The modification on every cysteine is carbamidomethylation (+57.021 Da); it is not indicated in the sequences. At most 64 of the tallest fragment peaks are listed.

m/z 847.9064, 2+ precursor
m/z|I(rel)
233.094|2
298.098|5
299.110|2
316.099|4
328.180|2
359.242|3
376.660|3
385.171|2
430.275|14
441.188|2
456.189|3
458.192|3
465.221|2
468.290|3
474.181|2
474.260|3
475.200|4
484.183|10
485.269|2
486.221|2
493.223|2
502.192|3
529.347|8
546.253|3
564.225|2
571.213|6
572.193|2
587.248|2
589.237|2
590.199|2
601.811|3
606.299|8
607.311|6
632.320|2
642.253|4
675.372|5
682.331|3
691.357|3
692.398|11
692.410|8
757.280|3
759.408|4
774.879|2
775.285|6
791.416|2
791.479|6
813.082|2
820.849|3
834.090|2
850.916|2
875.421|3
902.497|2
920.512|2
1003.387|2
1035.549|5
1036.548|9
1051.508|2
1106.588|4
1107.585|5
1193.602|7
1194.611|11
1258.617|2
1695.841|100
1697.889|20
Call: EGEWSADEVYVALAR (confident)
Chemical formula: C75H111N19O26 | Precursor mass error: +2.1 ppm | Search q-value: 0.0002 | From protein: PepSY-associated transmembrane protein (CCNA_03155, A0A0H3CCE6) | Species: Caulobacter vibrioides | Measured neutral mass: 1693.798 Da | Residues the ladder does not order: E1-W4, L13-R15
Peak assignments: 298.10: b3-H2O; 359.24: y3; 430.28: y4; 484.18: b4-H2O; 502.19: b4; 529.35: y5; 571.21: b5-H2O; 642.25: b6-H2O; 675.37: y6-NH3; 692.41: y6; 757.28: b7-H2O; 774.88: y14-NH3 2+; 775.29: b7; 791.48: y7; 902.50: y8-H2O; 920.51: y8; 1003.39: b9; 1035.55: y9; 1106.59: y10; 1107.59: y10 M+1; 1193.60: y11

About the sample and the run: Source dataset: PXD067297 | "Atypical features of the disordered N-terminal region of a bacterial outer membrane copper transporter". The material is from Caulobacter vibrioides NA1000. Sample conditions: strain: NA1000; medium: PYE. Proteins were cut into peptides with trypsin. MS instrument: timsTOF Pro.